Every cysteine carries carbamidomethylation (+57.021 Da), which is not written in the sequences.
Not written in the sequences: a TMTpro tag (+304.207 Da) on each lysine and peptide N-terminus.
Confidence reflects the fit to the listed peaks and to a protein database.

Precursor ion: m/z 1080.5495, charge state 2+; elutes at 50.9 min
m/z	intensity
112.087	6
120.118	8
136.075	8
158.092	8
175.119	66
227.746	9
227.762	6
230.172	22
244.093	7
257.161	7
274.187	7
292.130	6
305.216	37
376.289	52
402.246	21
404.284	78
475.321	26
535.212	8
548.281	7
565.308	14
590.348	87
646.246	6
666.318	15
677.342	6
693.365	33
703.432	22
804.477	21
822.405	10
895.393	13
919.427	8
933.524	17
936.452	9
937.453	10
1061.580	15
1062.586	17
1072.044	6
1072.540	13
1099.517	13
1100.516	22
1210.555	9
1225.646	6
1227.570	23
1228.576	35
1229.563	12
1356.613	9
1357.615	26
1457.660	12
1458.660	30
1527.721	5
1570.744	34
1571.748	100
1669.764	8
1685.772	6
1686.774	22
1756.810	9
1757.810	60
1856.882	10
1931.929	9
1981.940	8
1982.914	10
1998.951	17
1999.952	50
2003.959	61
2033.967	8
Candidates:
* VADLTEQYNEQYGAVR (0.99)
Formula: C88[13C]7H147N23[15N]2O32 | Precursor error: +1.2 ppm | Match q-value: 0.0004 | Protein: RNA-binding protein 4 (RBM4, Q9BWF3) | Location: 183-198 | Protein's organism: Homo sapiens | Precursor neutral mass: 2159.084 Da
Explained peaks:
  590.348 b3
  404.284 b1
  175.119 y1
  376.289 a1
  305.216 cleaved tag
  1228.576 y10+i
  1570.744 y13
  693.365 y6
  475.321 b2
  1227.570 y10
  703.432 b4
  402.246 y4
  804.477 b5
  1062.586 b7+i
  933.524 b6
  1061.580 b7
  565.308 y5
  1099.517 y9
  1072.540 parent-NH3^2+i
  1457.660 y12
  937.453 y8+i
  822.405 y7
  1356.613 y11
  1210.555 y10-NH3
  936.452 y8
  1756.810 y15
  535.212 internal-EQYN
  136.075 imm. Y
  919.427 y8-NH3
  158.092 y1-NH3
  548.281 y5-NH3
  274.187 y2
  257.161 y2-NH3
  244.093 internal-NE
  1072.044 parent-NH3^2
  112.087 imm. R-NH3
  292.130 internal-QY
  1685.772 y14

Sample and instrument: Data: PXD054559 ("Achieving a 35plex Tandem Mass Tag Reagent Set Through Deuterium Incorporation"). Origin (species): Homo sapiens. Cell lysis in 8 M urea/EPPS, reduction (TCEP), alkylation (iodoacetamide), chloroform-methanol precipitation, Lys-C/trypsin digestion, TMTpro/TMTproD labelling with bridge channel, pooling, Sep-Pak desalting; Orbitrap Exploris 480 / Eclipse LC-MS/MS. Sample details: material: cells. Proteins were cut into peptides with trypsin. Fragmented using HCD.